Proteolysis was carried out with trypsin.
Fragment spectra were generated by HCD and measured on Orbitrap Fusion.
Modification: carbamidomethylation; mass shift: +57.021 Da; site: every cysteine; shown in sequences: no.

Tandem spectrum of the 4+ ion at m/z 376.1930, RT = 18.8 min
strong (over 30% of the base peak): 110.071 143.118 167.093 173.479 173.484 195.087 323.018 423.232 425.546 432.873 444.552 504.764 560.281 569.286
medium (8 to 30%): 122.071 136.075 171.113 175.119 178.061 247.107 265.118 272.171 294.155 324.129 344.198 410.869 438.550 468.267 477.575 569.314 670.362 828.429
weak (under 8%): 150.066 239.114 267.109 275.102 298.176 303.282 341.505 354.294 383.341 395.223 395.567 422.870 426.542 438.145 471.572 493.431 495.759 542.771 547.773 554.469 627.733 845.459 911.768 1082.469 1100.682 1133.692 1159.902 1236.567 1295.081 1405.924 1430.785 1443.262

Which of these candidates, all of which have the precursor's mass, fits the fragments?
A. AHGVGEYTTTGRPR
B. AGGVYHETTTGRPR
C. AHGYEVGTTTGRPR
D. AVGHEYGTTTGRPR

D, sequence AVGHEYGTTTGRPR.

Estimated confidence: high
Identified fragments: {"110.071": "imm. H", "136.075": "imm. Y", "143.118": "a2", "167.093": "int(GH-CO)", "171.113": "b2", "175.119": "y1", "195.087": "int(GH)", "239.114": "int(HE-CO)", "267.109": "int(HE)", "272.171": "y2", "294.155": "int(VGH)", "324.129": "int(GHE)", "344.198": "y6^2", "410.869": "b12^3", "423.232": "y8^2", "425.546": "y11^3", "444.552": "y12^3", "468.267": "y4-NH3", "477.575": "y13^3", "495.759": "y9-H2O^2", "504.764": "y9^2", "560.281": "y10-H2O^2", "569.286": "y10^2", "569.314": "y5-NH3", "670.362": "y6-NH3", "828.429": "y8-NH3", "845.459": "y8"}